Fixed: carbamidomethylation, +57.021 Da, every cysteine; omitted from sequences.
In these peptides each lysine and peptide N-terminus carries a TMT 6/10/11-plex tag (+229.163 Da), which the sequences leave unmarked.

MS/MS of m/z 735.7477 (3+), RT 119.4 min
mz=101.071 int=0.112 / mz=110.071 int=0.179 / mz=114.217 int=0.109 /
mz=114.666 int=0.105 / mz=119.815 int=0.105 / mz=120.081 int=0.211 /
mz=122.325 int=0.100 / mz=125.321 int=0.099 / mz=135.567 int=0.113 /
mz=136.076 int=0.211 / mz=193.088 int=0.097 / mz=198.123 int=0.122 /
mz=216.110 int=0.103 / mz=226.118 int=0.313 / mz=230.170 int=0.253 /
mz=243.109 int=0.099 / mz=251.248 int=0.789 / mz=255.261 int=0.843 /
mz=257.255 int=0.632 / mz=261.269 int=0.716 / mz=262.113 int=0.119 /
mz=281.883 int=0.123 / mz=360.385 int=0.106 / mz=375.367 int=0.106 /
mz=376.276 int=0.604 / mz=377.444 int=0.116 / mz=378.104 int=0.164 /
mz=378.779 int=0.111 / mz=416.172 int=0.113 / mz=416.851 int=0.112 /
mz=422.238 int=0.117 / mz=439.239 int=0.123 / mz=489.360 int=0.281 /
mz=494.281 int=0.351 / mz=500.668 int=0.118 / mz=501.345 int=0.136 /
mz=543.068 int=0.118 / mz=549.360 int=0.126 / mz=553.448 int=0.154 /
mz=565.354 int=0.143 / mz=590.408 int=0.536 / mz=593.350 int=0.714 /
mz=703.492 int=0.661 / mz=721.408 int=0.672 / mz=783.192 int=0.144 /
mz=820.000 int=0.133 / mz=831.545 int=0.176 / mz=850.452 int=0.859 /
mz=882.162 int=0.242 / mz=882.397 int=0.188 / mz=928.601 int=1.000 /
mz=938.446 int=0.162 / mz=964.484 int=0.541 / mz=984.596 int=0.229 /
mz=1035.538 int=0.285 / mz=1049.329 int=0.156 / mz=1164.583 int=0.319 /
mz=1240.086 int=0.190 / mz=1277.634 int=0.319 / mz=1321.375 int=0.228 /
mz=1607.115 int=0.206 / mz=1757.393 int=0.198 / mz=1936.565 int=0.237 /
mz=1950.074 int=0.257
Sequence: YTVQENAQNPQLTIK
ID confidence: 0.99
Chemical formula: C92[13C]8H163N23[15N]2O30; Precursor error: +0.3 ppm; Bond coverage: 11 of 14; Protein's organism: Mytilus galloprovincialis; Order taken from the database: Y1-T2, N6-A7, Q8-N9
What each peak is:
101.071,Q immonium
136.076,Y immonium
198.123,int(PQ-CO)
226.118,int(PQ)
230.170,tag ion
243.109,int(QN)
376.276,y1+
489.360,y2+
494.281,b2+
565.354,a3+
590.408,y3+
593.350,b3+
703.492,y4+
721.408,b4+
831.545,y5+
850.452,b5+
928.601,y6+
1035.538,b7+
1277.634,b9+

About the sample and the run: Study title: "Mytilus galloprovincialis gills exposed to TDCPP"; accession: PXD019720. Biological source: Mytilus galloprovincialis. Recorded for this sample: run type: fraction series; material: gills; mixed conditions: control, solvent control (acetone) and TDCPP 10 µg/L at 7 and 28 days; extract: high pH reversed-phase peptide fraction; fraction: fraction 5. Proteins were digested with trypsin. Acquired on LTQ Orbitrap Elite.